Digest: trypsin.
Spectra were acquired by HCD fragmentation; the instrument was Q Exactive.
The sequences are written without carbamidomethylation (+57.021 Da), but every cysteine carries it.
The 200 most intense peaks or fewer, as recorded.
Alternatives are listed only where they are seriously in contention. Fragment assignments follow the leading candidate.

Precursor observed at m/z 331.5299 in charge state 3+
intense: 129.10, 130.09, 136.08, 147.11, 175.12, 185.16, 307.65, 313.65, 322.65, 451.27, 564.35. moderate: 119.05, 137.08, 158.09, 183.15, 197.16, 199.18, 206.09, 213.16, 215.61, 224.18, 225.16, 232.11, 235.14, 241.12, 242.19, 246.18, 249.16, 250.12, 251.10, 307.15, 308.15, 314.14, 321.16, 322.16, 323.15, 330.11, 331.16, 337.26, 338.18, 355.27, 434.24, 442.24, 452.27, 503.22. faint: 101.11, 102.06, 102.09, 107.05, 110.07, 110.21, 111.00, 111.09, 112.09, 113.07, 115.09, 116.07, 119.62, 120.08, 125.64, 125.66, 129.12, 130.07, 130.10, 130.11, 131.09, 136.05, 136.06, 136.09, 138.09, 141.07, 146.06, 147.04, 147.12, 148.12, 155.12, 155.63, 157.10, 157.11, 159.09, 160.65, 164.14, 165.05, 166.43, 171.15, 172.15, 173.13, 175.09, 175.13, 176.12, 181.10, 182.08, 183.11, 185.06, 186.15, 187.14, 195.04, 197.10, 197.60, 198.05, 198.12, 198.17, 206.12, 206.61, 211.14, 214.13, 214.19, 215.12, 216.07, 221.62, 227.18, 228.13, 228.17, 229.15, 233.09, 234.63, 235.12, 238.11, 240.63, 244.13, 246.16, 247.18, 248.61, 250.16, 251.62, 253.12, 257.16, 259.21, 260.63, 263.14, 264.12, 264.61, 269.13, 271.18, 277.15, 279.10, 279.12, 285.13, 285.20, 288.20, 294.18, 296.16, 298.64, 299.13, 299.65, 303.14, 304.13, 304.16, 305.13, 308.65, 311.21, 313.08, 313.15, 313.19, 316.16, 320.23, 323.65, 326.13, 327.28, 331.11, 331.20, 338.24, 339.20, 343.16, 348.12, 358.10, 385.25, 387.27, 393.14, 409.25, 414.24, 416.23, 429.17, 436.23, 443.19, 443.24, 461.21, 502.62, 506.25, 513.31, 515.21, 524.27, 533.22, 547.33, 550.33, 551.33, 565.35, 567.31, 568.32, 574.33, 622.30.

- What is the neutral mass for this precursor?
  The expression (m/z − 1.00728) × 3 evaluates to 991.568 Da.

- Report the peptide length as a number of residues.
  It contains 8 residues.

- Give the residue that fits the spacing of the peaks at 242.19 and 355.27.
  The match is leucine or isoleucine (L/I): gap 113.08, residue mass 113.08.

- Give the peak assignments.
    147.11 y1
  246.18 y2
  409.25 y3
  524.27 y4
  242.19 b2
  355.27 b3
  129.10 y1-H2O
  130.09 y1-NH3
  228.17 y2-H2O
  229.15 y2-NH3
  506.25 y4-H2O
  224.18 b2-H2O
  225.16 b2-NH3
  337.26 b3-H2O
  338.24 b3-NH3
  567.31 b5-NH3
  101.11 a1
  214.19 a2
  327.28 a3
  343.16 internal IND
  393.14 internal NDY
  136.08 immonium Y
  131.09 y1-NH3 iso1
  137.08 immonium Y iso1
  148.12 y1 iso1
  247.18 y2 iso1

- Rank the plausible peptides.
  KLINDYVK
Confidence in the match: very high
Could also be: none close

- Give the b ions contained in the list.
  b2 and b3.